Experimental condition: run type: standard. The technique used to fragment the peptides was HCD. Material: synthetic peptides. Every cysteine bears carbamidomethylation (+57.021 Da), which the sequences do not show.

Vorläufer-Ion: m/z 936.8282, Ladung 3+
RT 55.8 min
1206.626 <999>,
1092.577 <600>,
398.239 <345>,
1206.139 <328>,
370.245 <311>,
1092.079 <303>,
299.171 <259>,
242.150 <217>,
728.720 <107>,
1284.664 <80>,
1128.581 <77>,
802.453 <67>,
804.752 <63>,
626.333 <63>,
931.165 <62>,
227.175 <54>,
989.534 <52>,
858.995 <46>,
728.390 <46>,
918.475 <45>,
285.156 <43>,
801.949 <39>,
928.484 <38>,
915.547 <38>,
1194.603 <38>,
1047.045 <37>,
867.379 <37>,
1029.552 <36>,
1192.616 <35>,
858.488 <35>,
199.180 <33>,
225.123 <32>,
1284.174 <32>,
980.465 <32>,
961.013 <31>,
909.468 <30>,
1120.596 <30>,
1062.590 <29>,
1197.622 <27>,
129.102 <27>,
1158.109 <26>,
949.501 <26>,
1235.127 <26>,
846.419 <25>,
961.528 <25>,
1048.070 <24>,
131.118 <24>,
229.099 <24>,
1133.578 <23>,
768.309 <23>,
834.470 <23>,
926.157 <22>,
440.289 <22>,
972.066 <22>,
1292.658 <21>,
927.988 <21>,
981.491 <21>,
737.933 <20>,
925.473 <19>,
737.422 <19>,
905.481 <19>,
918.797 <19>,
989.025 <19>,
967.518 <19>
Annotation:
1092.577 y20++ iso1
398.239 b4
370.245 a4
1092.079 y20++
299.171 b3
242.150 b2
626.333 b6
285.156 internal QGV
225.123 b2-NH3
1284.174 y24++
1062.590 y9
1197.622 y22-NH3++
129.102 y1-H2O
949.501 y8
834.470 y7
Call: LQGVPMPPGDLCGPTLLLDVSIKMEK
How sure: very likely
Mods: only the fixed ones
Chemical formula: C124H210N30O37S3
Intensity explained: 44%
Bonds covered: 7 of 25
Observed mass: 2807.463 Da
Residues the ladder does not order: L1-Q2, P5-M6, P7-L17, V20-K26